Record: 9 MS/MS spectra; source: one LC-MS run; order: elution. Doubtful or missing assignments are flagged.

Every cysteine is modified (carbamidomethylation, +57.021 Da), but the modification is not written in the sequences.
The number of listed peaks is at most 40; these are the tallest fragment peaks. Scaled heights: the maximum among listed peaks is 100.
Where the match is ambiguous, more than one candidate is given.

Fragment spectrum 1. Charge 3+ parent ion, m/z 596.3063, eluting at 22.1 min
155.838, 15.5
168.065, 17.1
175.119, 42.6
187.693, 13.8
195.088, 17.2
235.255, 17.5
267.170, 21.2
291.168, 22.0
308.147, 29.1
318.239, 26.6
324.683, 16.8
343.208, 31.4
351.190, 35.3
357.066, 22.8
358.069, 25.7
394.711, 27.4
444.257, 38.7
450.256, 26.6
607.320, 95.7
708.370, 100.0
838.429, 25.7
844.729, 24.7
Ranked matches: {"GHRPLSRGSETYTPAR at M+2": "90%"}
Bond coverage: 8 of 15 | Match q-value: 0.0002 | Precursor neutral mass: 1785.897 Da (M+2 peak)
Peak assignments: {"y1": 175.119, "b2": 195.088, "b6 2+": 324.683, "y3": 343.208, "b3": 351.190, "y4": 444.257, "y5": 607.320, "y6": 708.370}

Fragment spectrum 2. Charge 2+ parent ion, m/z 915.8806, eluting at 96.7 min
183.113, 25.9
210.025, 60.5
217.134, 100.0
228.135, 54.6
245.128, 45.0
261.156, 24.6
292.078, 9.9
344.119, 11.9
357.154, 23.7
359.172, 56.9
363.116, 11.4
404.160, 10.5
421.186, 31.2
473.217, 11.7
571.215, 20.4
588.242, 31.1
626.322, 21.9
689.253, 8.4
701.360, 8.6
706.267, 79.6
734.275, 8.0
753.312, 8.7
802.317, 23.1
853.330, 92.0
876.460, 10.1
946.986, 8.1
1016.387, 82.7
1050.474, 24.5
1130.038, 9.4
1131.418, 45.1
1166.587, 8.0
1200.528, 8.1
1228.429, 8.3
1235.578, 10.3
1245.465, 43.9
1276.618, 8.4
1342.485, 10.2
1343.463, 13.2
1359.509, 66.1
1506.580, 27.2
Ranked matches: {"INPFNNDYFN[Ammonia-loss]GMCNK": "70%", "something unlisted": "30%"}
Precursor neutral mass: 1829.747 Da
Peak assignments: {"internal PF-CO": 217.134, "b2": 228.135, "internal PF": 245.128, "y2": 261.156, "internal MC": 292.078, "internal NND": 344.119, "internal NPF": 359.172, "y3-NH3": 404.160, "y3": 421.186, "internal NPFN": 473.217, "internal PFNND": 588.242, "y6": 706.267, "y13 2+": 802.317, "y7": 853.330, "y8": 1016.387, "y9": 1131.418, "y10-NH3": 1228.429, "y10": 1245.465, "y11-NH3": 1342.485, "y11": 1359.509, "y12": 1506.580}

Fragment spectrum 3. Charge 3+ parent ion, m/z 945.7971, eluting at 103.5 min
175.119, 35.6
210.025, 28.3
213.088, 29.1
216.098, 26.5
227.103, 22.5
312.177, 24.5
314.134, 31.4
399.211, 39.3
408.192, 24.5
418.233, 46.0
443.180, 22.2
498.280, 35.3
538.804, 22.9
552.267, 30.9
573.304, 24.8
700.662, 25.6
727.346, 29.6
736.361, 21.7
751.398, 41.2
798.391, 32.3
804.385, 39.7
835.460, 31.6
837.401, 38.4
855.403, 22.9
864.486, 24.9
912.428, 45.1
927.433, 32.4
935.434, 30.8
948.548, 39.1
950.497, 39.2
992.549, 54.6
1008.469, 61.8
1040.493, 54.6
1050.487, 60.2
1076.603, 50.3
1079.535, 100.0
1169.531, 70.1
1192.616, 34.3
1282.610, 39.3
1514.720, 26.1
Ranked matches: {"DRTTVYTLELQTMLEQNANDVSHR at M+1": "98%"}
Bond coverage: 17 of 23 | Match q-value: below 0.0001 | Precursor neutral mass: 2834.369 Da (M+1 peak)
Peak assignments: {"y1": 175.119, "y2": 312.177, "y3": 399.211, "y4": 498.280, "b5": 573.304, "y6": 727.346, "b6": 736.361, "y7": 798.391, "b7": 837.401, "y8": 912.428, "b8": 950.497, "y9": 1040.493, "b9": 1079.535, "y10": 1169.531, "b10": 1192.616, "y11": 1282.610, "y13": 1514.720}

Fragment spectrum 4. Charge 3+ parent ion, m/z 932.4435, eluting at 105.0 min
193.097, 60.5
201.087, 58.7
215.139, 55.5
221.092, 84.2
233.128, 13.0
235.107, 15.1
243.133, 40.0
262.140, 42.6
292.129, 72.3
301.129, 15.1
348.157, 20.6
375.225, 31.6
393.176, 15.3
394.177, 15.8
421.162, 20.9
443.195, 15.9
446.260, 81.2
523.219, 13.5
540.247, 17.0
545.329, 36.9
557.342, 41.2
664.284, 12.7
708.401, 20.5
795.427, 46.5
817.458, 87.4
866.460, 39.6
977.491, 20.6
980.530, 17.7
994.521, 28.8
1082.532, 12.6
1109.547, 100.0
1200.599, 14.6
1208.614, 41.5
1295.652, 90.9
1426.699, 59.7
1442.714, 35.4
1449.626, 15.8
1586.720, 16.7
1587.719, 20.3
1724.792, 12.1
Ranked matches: {"LEYGSIMIYHCPEGYYPYPALTR at M+2": "90%"}
Bond coverage: 7 of 22 | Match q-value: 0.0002 | Precursor neutral mass: 2794.309 Da (M+2 peak)
Peak assignments: {"a2": 215.139, "b2": 243.133, "y5": 557.342, "y7": 817.458, "y8": 980.530, "y10": 1200.599, "y12": 1426.699, "y13": 1586.720, "y13 13C": 1587.719}

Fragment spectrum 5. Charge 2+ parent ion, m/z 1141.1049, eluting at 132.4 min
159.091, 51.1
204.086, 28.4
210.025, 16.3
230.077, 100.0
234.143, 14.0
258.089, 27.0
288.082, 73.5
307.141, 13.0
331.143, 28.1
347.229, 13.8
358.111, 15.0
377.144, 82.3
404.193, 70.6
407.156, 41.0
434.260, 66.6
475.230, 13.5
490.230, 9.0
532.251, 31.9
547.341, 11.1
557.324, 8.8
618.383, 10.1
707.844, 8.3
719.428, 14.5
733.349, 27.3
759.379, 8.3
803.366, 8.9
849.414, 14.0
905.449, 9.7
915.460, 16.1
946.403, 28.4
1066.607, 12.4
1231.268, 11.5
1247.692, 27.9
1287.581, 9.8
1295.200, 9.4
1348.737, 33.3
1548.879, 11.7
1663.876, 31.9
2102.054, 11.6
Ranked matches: {"N[Deamidated]NFLKDSITTWQITAISLSK": "55%", "NN[Deamidated]FLKDSITTWQITAISLSK": "45%"}
The peaks do not settle the modification site.
Precursor neutral mass: 2280.195 Da
Peak assignments, taking the likeliest candidate: {"immonium W": 159.091, "b2": 230.077, "y2": 234.143, "y3": 347.229, "b3": 377.144, "y4": 434.260, "b4": 490.230, "y5": 547.341, "y6": 618.383, "y7": 719.428, "b6": 733.349, "b7-NH3": 803.366, "b8-H2O": 915.460, "y11": 1247.692, "y12": 1348.737, "y14": 1548.879, "y15": 1663.876}

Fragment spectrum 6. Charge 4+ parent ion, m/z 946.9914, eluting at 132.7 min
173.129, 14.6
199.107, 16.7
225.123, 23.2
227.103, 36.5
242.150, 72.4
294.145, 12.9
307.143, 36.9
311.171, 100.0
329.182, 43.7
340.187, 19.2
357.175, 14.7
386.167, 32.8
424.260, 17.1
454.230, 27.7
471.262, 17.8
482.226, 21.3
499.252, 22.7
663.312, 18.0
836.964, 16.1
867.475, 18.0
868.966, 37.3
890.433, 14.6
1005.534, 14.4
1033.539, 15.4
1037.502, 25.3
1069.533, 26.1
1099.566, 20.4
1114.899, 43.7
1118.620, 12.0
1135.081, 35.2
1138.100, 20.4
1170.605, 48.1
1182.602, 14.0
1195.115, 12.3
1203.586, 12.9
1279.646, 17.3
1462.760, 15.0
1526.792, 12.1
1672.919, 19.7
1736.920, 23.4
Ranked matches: {"LQSIPEINEQLEHLYLQVNEINKFNLENICK at M+2": "75%", "LQSIPEIN[Deamidated]EQLEHLYLQVNEINKFNLENICK at M+1": "10%", "something unlisted": "15%"}
The 1 Da shift has two readings: isotope or deamidation.
Precursor neutral mass: 3783.936 Da (M+2 peak)
Peak assignments, taking the likeliest candidate: {"b2-NH3": 225.123, "b2": 242.150, "y2": 307.143, "b3-H2O": 311.171, "b3": 329.182, "internal IPE": 340.187, "internal EIN": 357.175, "internal PEIN": 454.230, "y5": 663.312, "y7": 890.433, "y8": 1037.502, "y19 2+": 1195.115, "y10": 1279.646}

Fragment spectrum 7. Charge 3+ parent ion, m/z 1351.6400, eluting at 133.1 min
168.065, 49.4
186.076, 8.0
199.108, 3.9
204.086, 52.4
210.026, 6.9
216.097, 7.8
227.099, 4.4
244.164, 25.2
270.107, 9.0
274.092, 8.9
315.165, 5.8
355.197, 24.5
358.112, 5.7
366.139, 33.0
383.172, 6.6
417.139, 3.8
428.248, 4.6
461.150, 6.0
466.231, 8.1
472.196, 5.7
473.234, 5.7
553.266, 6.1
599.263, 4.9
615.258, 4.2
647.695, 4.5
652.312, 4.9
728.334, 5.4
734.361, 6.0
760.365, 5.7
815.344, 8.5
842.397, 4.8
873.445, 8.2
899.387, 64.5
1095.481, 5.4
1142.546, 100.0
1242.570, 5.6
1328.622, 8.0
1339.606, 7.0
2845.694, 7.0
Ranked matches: {"DTEDPEKPGDTTVSVQLFNTPAMTFSVPGDITWNDPK at M+3": "55%", "something unlisted": "45%"}
Precursor neutral mass: 4051.898 Da (M+3 peak)
Peak assignments: {"y2": 244.164, "internal PGD": 270.107, "internal SVQ": 315.165, "internal PEK": 355.197, "internal SVQL": 428.248, "b4": 461.150, "y4": 473.234, "y6": 760.365, "b7": 815.344, "y7": 873.445, "y10": 1142.546}

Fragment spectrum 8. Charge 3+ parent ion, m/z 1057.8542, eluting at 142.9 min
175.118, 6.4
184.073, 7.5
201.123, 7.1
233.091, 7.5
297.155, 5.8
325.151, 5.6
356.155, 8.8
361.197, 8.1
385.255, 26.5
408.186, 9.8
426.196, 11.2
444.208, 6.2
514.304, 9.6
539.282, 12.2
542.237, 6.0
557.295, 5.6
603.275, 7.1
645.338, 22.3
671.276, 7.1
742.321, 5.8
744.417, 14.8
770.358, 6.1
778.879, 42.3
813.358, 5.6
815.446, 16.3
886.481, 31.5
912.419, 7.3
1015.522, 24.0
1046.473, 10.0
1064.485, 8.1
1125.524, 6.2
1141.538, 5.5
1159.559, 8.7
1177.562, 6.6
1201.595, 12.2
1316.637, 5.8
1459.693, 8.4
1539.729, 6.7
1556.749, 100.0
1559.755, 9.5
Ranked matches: {"EVNTLSDFGTLYSAVP[Oxidation]GSNWEAAVMEPLR at M+2": "90%"}
Bond coverage: 14 of 28 | Precursor neutral mass: 3170.541 Da (M+2 peak)
Peak assignments: {"y1": 175.118, "a2": 201.123, "b3-H2O": 325.151, "y3": 385.255, "b4-H2O": 426.196, "b4": 444.208, "y4": 514.304, "b5-H2O": 539.282, "b5": 557.295, "y5": 645.338, "b7-NH3": 742.321, "y6": 744.417, "y7": 815.446, "y8": 886.481, "y9": 1015.522, "b10-H2O": 1046.473, "b10": 1064.485, "b11-H2O": 1159.559, "b11": 1177.562, "y10": 1201.595, "y13": 1459.693}

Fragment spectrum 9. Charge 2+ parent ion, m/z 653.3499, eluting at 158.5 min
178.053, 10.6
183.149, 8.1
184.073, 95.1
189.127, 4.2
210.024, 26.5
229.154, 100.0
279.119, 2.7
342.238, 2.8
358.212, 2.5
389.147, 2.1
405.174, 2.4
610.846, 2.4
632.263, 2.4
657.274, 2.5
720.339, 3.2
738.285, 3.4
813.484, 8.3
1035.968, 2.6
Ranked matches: {"LAMQEFMILPI": "80%", "something unlisted": "20%"}
Precursor neutral mass: 1304.685 Da
Peak assignments: {"y2": 229.154, "y3": 342.238, "internal MQE": 389.147, "internal QEF": 405.174, "b6": 720.339}

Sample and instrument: Sample source (organism): Salmo salar. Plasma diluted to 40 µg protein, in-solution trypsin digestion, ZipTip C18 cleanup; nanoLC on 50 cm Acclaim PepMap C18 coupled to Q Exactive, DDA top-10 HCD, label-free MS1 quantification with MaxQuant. Sample conditions: material: blood plasma. Digestion of the proteins employed trypsin. The measurements were made on Q Exactive.